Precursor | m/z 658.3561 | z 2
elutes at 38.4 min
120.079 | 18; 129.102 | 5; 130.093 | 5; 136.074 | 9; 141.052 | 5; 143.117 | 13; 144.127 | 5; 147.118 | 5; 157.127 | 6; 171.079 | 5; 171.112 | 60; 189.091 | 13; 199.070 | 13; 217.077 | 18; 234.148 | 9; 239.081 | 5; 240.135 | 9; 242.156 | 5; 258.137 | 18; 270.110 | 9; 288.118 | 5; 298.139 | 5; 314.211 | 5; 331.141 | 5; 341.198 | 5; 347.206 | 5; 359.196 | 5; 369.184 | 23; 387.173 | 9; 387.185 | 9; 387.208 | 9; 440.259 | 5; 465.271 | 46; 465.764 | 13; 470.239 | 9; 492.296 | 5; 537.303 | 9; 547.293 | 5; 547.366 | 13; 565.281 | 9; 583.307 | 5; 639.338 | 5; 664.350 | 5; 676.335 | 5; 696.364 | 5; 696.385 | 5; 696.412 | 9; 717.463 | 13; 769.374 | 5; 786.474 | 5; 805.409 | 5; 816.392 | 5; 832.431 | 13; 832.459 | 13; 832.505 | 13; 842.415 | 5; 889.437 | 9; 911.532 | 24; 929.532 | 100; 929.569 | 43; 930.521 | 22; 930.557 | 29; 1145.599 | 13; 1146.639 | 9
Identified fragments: 147.118 y1; 234.148 y2; 547.366 y5; 717.463 y7; 832.459 y8; 929.532 y9; 465.271 y9^2; 1145.599 y11; 171.112 b2; 258.137 b3; 387.185 b4; 769.374 b8; 129.102 y1-18; 911.532 y9-18; 240.135 b3-18; 369.184 b4-18; 143.117 a2; 359.196 a4; 270.110 internal PDG; 288.118 internal ASE; 314.211 internal LSI; 583.307 internal PDGLSI; 930.521 y9+i
Likeliest peptide: VASEPDGLSILSK
Match probability: 99%
Mods: none | Intensity explained: 54% | Backbone bonds with an ion: 8 of 12 | Source protein: Uncharacterized protein (VIT_06s0061g00980, D7SN82) | Residues: 85-97 | Taxon: Vitis vinifera | Neutral mass: 1314.698 Da

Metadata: The sample was prepared from Vitis vinifera. Digestion was done with trypsin. Spectrometer: TripleTOF 6600.